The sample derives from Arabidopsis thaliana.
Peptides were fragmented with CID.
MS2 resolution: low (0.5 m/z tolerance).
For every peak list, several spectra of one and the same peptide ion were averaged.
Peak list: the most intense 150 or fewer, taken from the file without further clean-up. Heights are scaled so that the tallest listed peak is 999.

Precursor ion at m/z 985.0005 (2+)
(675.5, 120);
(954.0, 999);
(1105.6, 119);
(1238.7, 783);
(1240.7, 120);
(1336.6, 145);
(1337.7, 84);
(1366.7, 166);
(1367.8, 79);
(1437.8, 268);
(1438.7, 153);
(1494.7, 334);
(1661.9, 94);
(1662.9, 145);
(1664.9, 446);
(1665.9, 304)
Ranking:
1. (itraq8)-GISAC(cam)AVC(cam)DGAAPIFR | 90%
Elemental formula: C77[13C]7H137N24[15N]O25S2 | Explained intensity: 49%
Interpreted peaks: 1105.6 is y10, 1336.6 is y12 +C(cam)A, 1494.7 is y14 +SA, 1238.7 is b9, 1366.7 is b11 +GA, 1437.8 is b12 +A, 1337.7 is y12 iso1, 1367.8 is b11 iso1, 1438.7 is b12 iso1